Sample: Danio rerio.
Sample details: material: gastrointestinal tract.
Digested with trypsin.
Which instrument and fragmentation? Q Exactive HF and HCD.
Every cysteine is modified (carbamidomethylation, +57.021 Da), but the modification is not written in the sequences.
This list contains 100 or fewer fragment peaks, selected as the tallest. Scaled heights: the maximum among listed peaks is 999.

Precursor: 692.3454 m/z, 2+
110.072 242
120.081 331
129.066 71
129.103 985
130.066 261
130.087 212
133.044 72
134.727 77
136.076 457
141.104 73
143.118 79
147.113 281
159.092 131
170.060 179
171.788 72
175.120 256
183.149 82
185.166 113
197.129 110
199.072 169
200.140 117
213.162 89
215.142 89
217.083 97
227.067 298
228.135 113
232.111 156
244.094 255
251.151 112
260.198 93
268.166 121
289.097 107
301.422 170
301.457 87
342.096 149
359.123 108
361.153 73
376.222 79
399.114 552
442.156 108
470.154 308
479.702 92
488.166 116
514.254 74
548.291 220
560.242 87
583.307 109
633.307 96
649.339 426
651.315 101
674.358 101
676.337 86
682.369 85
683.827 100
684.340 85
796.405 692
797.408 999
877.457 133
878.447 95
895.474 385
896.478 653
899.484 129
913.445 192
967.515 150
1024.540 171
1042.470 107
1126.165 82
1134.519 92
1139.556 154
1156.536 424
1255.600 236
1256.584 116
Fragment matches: y(1) +R (175.120), y(4) +NFF (583.307), y(5) +V (682.369), y(7) +CA (913.445), y(8) +E (1042.470), y(9) +N (1156.536), y(10) +V (1255.600), prec-NH3++ (683.827), imm F (120.081), imm C(cam) (133.044)
Candidate: KVNECAVNFFR (prob. 90%)
Modifications: only the fixed ones; Chemical formula: C61H94N18O17S; Calculated monoisotopic mass: 1382.6765 Da; Intensity explained: 14%; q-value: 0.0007; Protein's organism: Danio rerio; Observed mass: 1382.676 Da; Residues whose order the peaks leave open: C5-A6, N8-F10